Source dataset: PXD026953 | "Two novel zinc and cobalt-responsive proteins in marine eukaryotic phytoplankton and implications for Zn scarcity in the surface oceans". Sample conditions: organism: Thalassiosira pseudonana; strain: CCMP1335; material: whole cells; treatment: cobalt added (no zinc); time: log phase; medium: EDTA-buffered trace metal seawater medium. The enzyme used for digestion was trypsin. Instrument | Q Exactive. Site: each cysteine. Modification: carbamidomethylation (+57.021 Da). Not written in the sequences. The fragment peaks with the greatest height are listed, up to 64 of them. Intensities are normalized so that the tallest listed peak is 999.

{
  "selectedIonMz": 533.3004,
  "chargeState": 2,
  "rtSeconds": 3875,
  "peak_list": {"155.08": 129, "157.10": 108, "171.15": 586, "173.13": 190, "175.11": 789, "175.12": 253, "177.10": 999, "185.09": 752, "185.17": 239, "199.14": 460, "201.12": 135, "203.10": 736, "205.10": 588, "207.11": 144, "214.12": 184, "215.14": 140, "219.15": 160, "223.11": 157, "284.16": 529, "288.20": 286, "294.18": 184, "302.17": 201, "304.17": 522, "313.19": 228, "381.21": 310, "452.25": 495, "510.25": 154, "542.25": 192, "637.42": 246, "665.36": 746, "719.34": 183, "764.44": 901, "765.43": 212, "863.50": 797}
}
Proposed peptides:
1. TTVVNVASFK	0.99
Modifications: none
Molecular formula: C48H80N12O15
Mass error: -0.3 ppm
Explained intensity: 64%
Cleavages seen: 6 of 9
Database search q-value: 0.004
Observed mass: 1064.586 Da
Identified fragments: 294.18 -> y2, 381.21 -> y3, 452.25 -> y4, 665.36 -> y6, 764.44 -> y7, 863.50 -> y8, 203.10 -> b2, 302.17 -> b3, 185.09 -> b2-H2O, 284.16 -> b3-H2O, 175.11 -> a2, 171.15 -> VV-CO internal, 173.13 -> TV-CO internal, 199.14 -> VV internal, 201.12 -> TV internal, 214.12 -> VN internal, 313.19 -> VVN internal